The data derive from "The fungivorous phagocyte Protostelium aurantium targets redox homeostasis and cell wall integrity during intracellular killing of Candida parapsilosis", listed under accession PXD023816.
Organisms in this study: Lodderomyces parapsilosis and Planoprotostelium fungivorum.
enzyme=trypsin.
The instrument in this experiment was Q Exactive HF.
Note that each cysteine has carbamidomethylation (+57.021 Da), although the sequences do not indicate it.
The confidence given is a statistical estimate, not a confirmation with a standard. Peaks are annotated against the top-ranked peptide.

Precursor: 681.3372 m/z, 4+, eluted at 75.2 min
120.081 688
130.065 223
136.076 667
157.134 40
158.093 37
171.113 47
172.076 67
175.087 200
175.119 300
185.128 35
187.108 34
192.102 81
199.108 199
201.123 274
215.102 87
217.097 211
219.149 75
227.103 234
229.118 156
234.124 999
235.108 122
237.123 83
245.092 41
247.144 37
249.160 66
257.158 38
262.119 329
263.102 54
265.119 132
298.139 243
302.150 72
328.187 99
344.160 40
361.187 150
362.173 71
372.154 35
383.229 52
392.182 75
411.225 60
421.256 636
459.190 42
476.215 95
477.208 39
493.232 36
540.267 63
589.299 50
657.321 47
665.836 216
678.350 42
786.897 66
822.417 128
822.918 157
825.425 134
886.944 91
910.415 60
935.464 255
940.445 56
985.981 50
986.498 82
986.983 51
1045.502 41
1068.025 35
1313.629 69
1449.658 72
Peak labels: 175.119 y1 +R; 421.256 y3 +FV; 678.350 y6 +AAD; 825.425 y7 +F; 940.445 y8 +D; 665.836 y11++ +PHR; 786.897 y13++ +LE; 822.417 y14++ +A; 886.944 y15++ +E; 935.464 y16++ +P; 985.981 y17++ +T; 262.119 b2 +NF; 361.187 b3 +V; 476.215 b4 +D; 589.299 b5 +L; 158.093 y1-NH3; 257.158 y2-NH3; 540.267 y9-NH3++; 1313.629 y11-NH3; 657.321 y11-NH3++; 245.092 b2-NH3; 344.160 b3-NH3; 459.190 b4-NH3; 234.124 a2; 157.134 int AL-CO; 171.113 int TP-CO; 185.128 int AL; 187.108 int VD-CO; 199.108 int TP; 201.123 int DL-CO; 215.102 int VD; 219.149 int FV-CO; 227.103 int PE; 229.118 int DL; 235.108 int DF-CO; 237.123 int YT-CO; 247.144 int FV; 263.102 int DF; 265.119 int YT; 298.139 int PEA; 328.187 int VDL; 362.173 int FVD; 392.182 int DLY; 411.225 int PEAL; 493.232 int DLYT; 120.081 F immonium; 136.076 Y immonium; 822.918 y14++ M+1
Peptide: NFVDLYTPEALEPHRDFAADFVR
Conf.: near certain
Error: +0.4 ppm; Share of listed intensity explained: 85%